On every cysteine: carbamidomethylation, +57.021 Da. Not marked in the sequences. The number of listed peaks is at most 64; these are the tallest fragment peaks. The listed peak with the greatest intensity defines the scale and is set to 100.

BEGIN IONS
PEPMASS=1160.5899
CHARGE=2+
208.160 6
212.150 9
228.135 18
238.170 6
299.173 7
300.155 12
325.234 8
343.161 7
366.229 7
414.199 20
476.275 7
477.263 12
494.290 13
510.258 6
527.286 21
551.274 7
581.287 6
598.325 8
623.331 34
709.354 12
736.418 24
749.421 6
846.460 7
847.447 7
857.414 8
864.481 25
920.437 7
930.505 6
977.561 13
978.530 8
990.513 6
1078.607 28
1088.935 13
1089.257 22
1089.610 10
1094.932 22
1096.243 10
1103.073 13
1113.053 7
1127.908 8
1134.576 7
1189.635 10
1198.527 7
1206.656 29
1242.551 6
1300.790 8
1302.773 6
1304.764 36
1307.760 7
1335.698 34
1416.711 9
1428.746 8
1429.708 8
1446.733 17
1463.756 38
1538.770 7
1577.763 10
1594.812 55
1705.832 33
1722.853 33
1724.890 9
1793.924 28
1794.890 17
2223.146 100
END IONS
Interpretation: DALNLAQMQEQTLQLEQQSK(+4) 0.99
Modified residues: a SILAC label on K20
Elemental formula: C96H158[2H]4N28O36S
Share of listed intensity explained: 60%
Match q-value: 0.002
Observed mass: 2319.165 Da
Order not fixed by the main ion series: A2-L3, S19-K20
Annotation: 238.170 y2, 366.229 y3, 494.290 y4, 623.331 y5, 736.418 y6, 864.481 y7, 977.561 y8, 1078.607 y9, 1206.656 y10, 1335.698 y11, 1463.756 y12, 1594.812 y13, 1722.853 y14, 1793.924 y15, 1103.073 y19 2+, 300.155 b3, 414.199 b4, 527.286 b5, 598.325 b6, 857.414 b8, 476.275 y4-H2O, 477.263 y4-NH3, 846.460 y7-H2O, 847.447 y7-NH3, 1189.635 y10-NH3, 1446.733 y12-NH3, 1577.763 y13-NH3, 1705.832 y14-NH3, 510.258 b5-NH3, 581.287 b6-NH3, 709.354 b7-NH3, 228.135 int. LN, 299.173 int. ALN

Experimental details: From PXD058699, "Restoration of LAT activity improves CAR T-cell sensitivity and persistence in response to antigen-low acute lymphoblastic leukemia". The biological material was derived from Homo sapiens. The digesting enzyme was trypsin. The peptides were measured on Q Exactive HF-X. Fragment peaks have been charge-reduced to 1+ wherever their charge could be determined.